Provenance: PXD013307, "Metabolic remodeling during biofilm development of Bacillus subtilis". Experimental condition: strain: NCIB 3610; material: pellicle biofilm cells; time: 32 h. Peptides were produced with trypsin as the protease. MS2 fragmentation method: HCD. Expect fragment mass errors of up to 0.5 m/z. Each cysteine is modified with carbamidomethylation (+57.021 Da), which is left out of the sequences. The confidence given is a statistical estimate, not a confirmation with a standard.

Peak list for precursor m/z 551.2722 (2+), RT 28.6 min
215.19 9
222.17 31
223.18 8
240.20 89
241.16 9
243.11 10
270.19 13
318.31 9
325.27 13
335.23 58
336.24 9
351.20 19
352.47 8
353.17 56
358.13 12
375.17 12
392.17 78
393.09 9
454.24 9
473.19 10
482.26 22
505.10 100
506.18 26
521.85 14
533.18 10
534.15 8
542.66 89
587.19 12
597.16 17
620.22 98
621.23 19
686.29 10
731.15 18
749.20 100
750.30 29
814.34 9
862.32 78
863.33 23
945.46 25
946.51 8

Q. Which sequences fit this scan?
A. (-17.03)-QKLEDLGCR
Probability: 0.99

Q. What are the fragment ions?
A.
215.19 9 n/a
222.17 31 b2-H2O
223.18 8 n/a
240.20 89 b2
241.16 9 n/a
243.11 10 n/a
270.19 13 n/a
318.31 9 n/a
325.27 13 a3
335.23 58 y2
336.24 9 n/a
351.20 19 n/a
352.47 8 n/a
353.17 56 b3
358.13 12 n/a
375.17 12 n/a
392.17 78 y3
393.09 9 y3 iso1
454.24 9 n/a
473.19 10 n/a
482.26 22 b4
505.10 100 y4
506.18 26 y4 iso1
521.85 14 n/a
533.18 10 n/a
534.15 8 n/a
542.66 89 parent-H2O^2
587.19 12 n/a
597.16 17 b5
620.22 98 y5
621.23 19 y5 iso1
686.29 10 n/a
731.15 18 n/a
749.20 100 y6
750.30 29 n/a
814.34 9 n/a
862.32 78 y7
863.33 23 y7 iso1
945.46 25 n/a
946.51 8 n/a

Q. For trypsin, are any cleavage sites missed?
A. 1 missed, following K2.

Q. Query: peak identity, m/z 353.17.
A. At m/z 353.17 the ion is b3, which denotes the first 3 residues (QKL), charge 1+.

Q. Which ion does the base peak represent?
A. The ion y4 gives the peak at m/z 505.10; it corresponds to the last 4 residues (LGCR), charge 1+.